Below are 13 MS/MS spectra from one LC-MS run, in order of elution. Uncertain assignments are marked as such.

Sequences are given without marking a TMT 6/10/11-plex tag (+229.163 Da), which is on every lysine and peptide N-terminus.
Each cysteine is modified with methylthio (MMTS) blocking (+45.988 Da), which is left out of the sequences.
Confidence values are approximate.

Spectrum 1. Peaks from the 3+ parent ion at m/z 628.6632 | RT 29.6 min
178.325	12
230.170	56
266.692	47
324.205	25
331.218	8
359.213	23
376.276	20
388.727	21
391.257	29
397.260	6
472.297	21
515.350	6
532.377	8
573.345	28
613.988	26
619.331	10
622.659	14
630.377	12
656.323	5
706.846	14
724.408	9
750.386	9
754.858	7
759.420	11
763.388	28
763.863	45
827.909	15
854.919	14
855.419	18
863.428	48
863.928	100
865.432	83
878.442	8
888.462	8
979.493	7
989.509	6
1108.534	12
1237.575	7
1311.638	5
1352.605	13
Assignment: ELTYQS[+27.9949]EEDRK
Assignment confidence: highly likely, 85%
Competing matches: none close
Modified residues: formylation on S6
Calculated monoisotopic mass: 1882.9678 Da
Precursor error: -0.0 ppm
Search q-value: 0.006
Source protein: Myosin-3 (Myh3, P13541)
Residues: 1850-1860
Peak assignments:
376.28  y1
532.38  y2
266.69  y2²⁺
324.21  y3²⁺
388.73  y4²⁺
1311.64  y8
656.32  y8²⁺
706.85  y9²⁺
763.39  y10²⁺
359.21  b1
472.30  b2
573.35  b3
979.49  b6
1108.53  b7
1237.58  b8
1352.61  b9
754.86  b10²⁺
515.35  y2-NH3
630.38  y3-NH3
759.42  y4-NH3
888.46  y5-NH3
331.22  a1
622.66  precursor-H2O³⁺
230.17  intact tag

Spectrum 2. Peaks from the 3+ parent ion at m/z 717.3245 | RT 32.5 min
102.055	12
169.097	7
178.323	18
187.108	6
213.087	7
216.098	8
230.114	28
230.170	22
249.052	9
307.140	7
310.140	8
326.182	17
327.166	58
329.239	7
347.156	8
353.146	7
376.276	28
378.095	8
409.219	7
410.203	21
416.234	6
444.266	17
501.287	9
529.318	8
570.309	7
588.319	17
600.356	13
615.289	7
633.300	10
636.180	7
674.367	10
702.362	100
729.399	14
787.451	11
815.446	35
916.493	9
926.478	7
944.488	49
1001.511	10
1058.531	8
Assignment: VDGSNLEGGSQQGPST[+79.9663]PPN
Assignment confidence: more likely than not, 80%
Competing matches: VDGSNLEGGSQQGPS[+79.9663]TPPN - less likely, 10%
The site of the modification is ambiguous.
Source protein: Myozenin-2 (Myoz2, Q9JJW5)
Residues: 92-110
Peak assignments (first sequence):
230.11  y2
327.17  y3
329.24  b1
444.27  b2
501.29  b3
588.32  b4
702.36  b5
815.45  b6
944.49  b7
1001.51  b8
1058.53  b9
213.09  y2-NH3
310.14  y3-NH3
410.20  y4-H3PO4
570.31  b4-H2O
926.48  b7-H2O
674.37  a5
787.45  a6
916.49  a7
216.10  internal SQ
102.06  Imm-E
230.17  intact tag

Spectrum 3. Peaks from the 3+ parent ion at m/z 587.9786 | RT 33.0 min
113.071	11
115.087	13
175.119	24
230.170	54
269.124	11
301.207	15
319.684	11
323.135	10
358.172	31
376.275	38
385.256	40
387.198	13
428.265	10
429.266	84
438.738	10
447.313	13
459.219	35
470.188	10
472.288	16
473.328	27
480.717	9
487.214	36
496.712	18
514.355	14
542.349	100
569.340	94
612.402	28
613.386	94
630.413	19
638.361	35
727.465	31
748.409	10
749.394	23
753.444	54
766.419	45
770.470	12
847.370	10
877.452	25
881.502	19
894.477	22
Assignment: AQLARQQS[+79.9663]PSPIR with an M+1 precursor
Assignment confidence: about even, 55%
Competing matches: AQLARQ[+0.9840]QS[+79.9663]PSPIR - about even, 40%
A deamidated peptide is hard to tell from a heavier isotope of the unmodified one.
Source protein: Titin (Ttn, A2ASS6)
Residues: 274-286
Peak assignments (first sequence):
175.12  y1
385.26  y3
472.29  y4
569.34  y5
301.21  b1
429.27  b2
542.35  b3
613.39  b4
638.36  y6-H3PO4
319.68  y6-H3PO4²⁺
766.42  y7-H3PO4
847.37  y7-NH3
894.48  y8-H3PO4
514.36  a3
230.17  intact tag

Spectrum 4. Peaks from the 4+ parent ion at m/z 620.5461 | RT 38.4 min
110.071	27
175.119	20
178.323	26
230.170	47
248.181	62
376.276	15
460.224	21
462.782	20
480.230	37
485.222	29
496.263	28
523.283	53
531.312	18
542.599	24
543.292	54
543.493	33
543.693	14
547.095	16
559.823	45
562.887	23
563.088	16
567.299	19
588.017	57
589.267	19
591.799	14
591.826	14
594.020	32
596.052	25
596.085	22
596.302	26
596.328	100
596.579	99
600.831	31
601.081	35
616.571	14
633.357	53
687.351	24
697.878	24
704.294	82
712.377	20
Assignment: DDEDIS[+79.9663]TEFGHKAPSHR
Assignment confidence: more likely than not, 70%
Competing matches: DDEDIST[+79.9663]EFGHKAPSHR - less likely, 30%
The site of the modification is ambiguous.
Source protein: Histidine-rich calcium-binding protein (Hrc, Q9WVE4)
Residues: 469-485
Peak assignments (first sequence):
175.12  y1
496.26  y4
567.30  y5
462.78  y6²⁺
531.31  y7²⁺
559.82  y8²⁺
633.36  y9²⁺
697.88  y10²⁺
460.22  b2
589.27  b3
704.29  b4
596.05  precursor-H3PO4⁴⁺
110.07  Imm-H
230.17  intact tag
596.30  precursor-H3PO4⁴⁺ iso1

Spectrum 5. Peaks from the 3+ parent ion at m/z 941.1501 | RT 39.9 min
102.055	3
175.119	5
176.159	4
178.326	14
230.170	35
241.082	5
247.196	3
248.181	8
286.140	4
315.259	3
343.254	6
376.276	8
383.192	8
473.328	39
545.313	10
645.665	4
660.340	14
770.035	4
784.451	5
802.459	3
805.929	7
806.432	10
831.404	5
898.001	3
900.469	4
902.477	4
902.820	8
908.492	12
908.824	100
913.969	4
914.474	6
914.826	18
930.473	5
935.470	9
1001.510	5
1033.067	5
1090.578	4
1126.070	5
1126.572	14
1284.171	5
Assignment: LSDDGNVAHKN[+0.9840]S[+79.9663]ELGQGSPK
Assignment confidence: more likely than not, 70%
Competing matches: LSDDGNVAHKNSELGQGS[+79.9663]PK with an M+1 precursor - less likely, 20%
Source protein: Microtubule-associated protein (Map4, A0A0G2JFH2)
Residues: 577-596
Peak assignments (first sequence):
376.28  y1
473.33  y2
802.46  y6
343.25  b1
545.31  b3
660.34  b4
831.40  b6
930.47  b7
1001.51  b8
805.93  b11²⁺
784.45  y6-H2O
1126.07  b18-H3PO4²⁺
315.26  a1
902.48  a7
908.49  precursor-H3PO4³⁺
935.47  precursor-NH3³⁺
102.06  Imm-E
230.17  intact tag
806.43  b11²⁺ iso1
1126.57  b18-H3PO4²⁺ iso1

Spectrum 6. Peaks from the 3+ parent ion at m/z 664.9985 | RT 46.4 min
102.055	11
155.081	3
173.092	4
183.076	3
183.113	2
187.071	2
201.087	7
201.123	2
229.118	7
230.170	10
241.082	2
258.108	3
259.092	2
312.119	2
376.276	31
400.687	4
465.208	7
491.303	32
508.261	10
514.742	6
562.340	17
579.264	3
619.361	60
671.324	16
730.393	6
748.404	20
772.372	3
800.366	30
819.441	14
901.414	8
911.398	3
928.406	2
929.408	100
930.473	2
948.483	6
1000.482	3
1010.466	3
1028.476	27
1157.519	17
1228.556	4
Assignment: none found

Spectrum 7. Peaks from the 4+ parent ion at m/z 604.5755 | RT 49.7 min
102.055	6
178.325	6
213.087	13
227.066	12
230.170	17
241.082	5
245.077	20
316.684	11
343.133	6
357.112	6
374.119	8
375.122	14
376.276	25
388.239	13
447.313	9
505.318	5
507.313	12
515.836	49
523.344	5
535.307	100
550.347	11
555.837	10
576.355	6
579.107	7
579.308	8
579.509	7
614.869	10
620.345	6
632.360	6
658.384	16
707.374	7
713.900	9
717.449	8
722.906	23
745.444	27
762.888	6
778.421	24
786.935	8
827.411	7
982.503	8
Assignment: ASFPLQESES[+79.9663]PKEAK
Assignment confidence: almost certain, 99%
Competing matches: none close
Modified residues: phosphorylation on S10
Calculated monoisotopic mass: 2414.2703 Da
Precursor error: +1.1 ppm
Source protein: Syncoilin (Sync, Q9EPM5)
Residues: 23-37
Cleavage: one end was not made by the enzyme
Peak assignments:
376.28  y1
447.31  y2
576.36  y3
515.84  y5²⁺
707.37  y8²⁺
388.24  b2
535.31  b3
632.36  b4
745.44  b5
550.35  y6-H3PO4²⁺
614.87  y7-H3PO4²⁺
658.38  y8-H3PO4²⁺
722.91  y9-H3PO4²⁺
762.89  y9-H2O²⁺
786.94  y10-H3PO4²⁺
827.41  y10-NH3²⁺
507.31  a3
717.45  a5
102.06  Imm-E
230.17  intact tag

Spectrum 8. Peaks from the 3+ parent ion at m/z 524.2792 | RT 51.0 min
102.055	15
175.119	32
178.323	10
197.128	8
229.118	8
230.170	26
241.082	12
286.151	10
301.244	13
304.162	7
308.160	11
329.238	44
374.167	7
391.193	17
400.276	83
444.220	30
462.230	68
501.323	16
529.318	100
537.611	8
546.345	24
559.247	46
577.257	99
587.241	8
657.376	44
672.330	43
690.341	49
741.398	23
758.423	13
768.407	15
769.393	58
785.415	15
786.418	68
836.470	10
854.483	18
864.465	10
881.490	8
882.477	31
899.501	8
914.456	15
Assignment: VAEQELLD[-18.0106]ASER
Assignment confidence: highly likely, 85%
Competing matches: none close
Modified residues: dehydration on D8
Calculated monoisotopic mass: 1569.8201 Da
Precursor error: -2.8 ppm
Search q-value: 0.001
Source protein: Myosin-4 (Myh4, Q5SX39)
Residues: 1705-1716
Peak assignments:
175.12  y1
304.16  y2
391.19  y3
462.23  y4
559.25  y5
672.33  y6
785.42  y7
914.46  y8
329.24  b1
400.28  b2
529.32  b3
657.38  b4
786.42  b5
899.50  b6
286.15  y2-H2O
374.17  y3-NH3
444.22  y4-H2O
768.41  b5-H2O
769.39  b5-NH3
881.49  b6-H2O
882.48  b6-NH3
301.24  a1
501.32  a3
758.42  a5
102.06  Imm-E
230.17  intact tag

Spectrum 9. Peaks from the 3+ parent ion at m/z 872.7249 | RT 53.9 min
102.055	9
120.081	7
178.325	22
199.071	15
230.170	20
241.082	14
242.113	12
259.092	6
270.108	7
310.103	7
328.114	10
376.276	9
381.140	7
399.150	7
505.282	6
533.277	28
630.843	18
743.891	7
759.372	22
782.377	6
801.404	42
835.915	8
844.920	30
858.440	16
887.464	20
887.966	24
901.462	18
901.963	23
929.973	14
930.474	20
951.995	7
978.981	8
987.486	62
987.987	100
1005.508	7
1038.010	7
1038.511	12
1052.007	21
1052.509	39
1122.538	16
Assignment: SSEPEVFVRPQDSIGDEAS[+79.9663]EE
Assignment confidence: about even, 55%
Competing matches: SSEPEVFVRPQDS[+79.9663]IGDEASEE - less likely, 30%
The site of the modification is ambiguous.
Source protein: Seminal vesicle secretory protein 4 (Svs4, P18419)
Residues: 50-70
Peak assignments (first sequence):
533.28  b3
759.37  b5
858.44  b6
1005.51  b7
630.84  b9²⁺
259.09  y2-H2O
835.92  b13-NH3²⁺
505.28  a3
102.06  Imm-E
120.08  Imm-F
230.17  intact tag

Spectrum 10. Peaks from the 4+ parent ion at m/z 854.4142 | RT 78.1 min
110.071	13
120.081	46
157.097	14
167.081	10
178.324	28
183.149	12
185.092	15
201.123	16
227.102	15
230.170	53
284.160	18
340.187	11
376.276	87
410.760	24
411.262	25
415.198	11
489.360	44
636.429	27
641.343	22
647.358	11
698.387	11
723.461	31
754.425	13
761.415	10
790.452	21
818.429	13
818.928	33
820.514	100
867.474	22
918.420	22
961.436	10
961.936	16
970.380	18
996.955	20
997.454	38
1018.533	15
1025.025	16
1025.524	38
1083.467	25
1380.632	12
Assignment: ESNSSCSLPSLHTS[+79.9663]FSAPSFTAPSFLK with an M+1 precursor
Assignment confidence: less likely, 35%
Competing matches: ESNSSCSLPSLHTSFS[+79.9663]APSFTAPSFLK with an M+1 precursor - less likely, 25%; ESNSSCSLPSLHT[+79.9663]SFSAPSFTAPSFLK with an M+1 precursor - less likely, 20%
The site of the modification is ambiguous.
Source protein: TBC1 domain family member 4 (Tbc1d4, Q8BYJ6)
Residues: 696-722
Peak assignments (first sequence):
376.28  y1
489.36  y2
636.43  y3
723.46  y4
820.51  y5
410.76  y5²⁺
970.38  b7
1083.47  b8
1380.63  b11
961.44  b16-H3PO4²⁺
996.96  b17-H3PO4²⁺
157.10  internal PS-CO
167.08  internal PS-H2O
185.09  internal PS
201.12  internal SL
411.26  internal LPSL
110.07  Imm-H
120.08  Imm-F
230.17  intact tag
961.94  b16-H3PO4²⁺ iso1
997.45  b17-H3PO4²⁺ iso1

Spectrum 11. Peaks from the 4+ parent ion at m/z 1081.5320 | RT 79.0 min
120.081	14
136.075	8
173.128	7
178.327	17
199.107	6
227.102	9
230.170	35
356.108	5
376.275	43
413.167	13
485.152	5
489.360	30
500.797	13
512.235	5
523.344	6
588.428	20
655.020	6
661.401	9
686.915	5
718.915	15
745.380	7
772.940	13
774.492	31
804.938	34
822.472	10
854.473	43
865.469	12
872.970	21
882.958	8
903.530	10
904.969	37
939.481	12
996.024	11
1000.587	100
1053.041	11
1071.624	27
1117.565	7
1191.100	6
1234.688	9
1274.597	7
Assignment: M[+15.9949]FILDKVEGDTCS[+79.9663]LNEFSITGSTYAPIGEVQ[+0.9840]K
Assignment confidence: about even, 60%
Competing matches: none close
Peak assignments:
376.28  y1
903.53  y6
1000.59  y7
500.80  y7²⁺
1071.62  y8
1234.69  y9
865.47  b5
661.40  b7²⁺
120.08  Imm-F
136.08  Imm-Y
230.17  intact tag

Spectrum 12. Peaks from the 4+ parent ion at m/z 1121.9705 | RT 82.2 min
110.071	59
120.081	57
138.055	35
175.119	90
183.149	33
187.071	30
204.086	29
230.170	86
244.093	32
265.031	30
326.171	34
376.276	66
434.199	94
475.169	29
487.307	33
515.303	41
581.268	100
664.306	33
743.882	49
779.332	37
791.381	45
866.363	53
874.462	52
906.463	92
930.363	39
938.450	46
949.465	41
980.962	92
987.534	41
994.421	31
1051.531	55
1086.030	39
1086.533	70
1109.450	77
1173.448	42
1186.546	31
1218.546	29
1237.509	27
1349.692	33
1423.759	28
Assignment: EGVM[+15.9949]EFLLANHPLDCPICDQGGECDLQDQSMMFGSDR with an M+1 precursor
Assignment confidence: highly likely, 85%
Competing matches: none close
Modified residues: oxidation on M4
Calculated monoisotopic mass: 4482.8399 Da
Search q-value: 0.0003
Source protein: NADH-ubiquinone oxidoreductase 75 kDa subunit, mitochondrial (Ndufs1, Q91VD9)
Residues: 114-150
Peak assignments:
175.12  y1
434.20  y4
581.27  y5
515.30  b3
791.38  b5
938.45  b6
1051.53  b7
1349.69  b10
743.88  b11²⁺
906.46  b14²⁺
980.96  b15²⁺
1086.03  b17²⁺
987.53  b7-CH4SO
487.31  a3
187.07  internal GE
244.09  internal DQ
265.03  internal DC
326.17  internal PLD
475.17  internal PLDC
110.07  Imm-H
120.08  Imm-F
230.17  intact tag
1086.53  b17²⁺ iso1

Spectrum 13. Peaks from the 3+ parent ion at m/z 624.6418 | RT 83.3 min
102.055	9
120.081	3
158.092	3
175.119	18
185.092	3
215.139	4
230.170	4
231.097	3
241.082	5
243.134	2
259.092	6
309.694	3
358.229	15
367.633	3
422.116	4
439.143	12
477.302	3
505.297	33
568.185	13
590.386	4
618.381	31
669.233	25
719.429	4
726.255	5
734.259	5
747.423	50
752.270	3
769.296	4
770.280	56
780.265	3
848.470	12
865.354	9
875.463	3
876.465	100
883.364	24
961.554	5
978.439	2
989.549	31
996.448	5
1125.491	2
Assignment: QFLEELLTTQ[+0.9840]CDR
Assignment confidence: almost certain, 99%
Competing matches: none close
Modified residues: deamidation on Q10
Calculated monoisotopic mass: 1870.9008 Da
Precursor error: +1.5 ppm
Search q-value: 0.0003
Peak assignments:
175.12  y1
439.14  y3
568.19  y4
669.23  y5
770.28  y6
883.36  y7
996.45  y8
1125.49  y9
358.23  b1
505.30  b2
618.38  b3
747.42  b4
876.47  b5
989.55  b6
158.09  y1-NH3
422.12  y3-NH3
752.27  y6-H2O
865.35  y7-H2O
978.44  y8-H2O
477.30  a2
590.39  a3
719.43  a4
848.47  a5
961.55  a6
215.14  internal LT
231.10  internal TQ[+0.9840]
241.08  internal EE-H2O
243.13  internal LE
259.09  internal EE
102.06  Imm-E
120.08  Imm-F
230.17  intact tag

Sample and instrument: Taxon: Mus musculus. Conditions of this sample: strain: C57BL/6J; material: quadriceps muscle; extract: TiO2 phosphopeptide enrichment (acetyl-lysine flow-through); sex: male; mixed groups: young, aged, aged + Corylin, pooled reference. Cleavage enzyme: trypsin. The spectra were recorded on Orbitrap Fusion Lumos.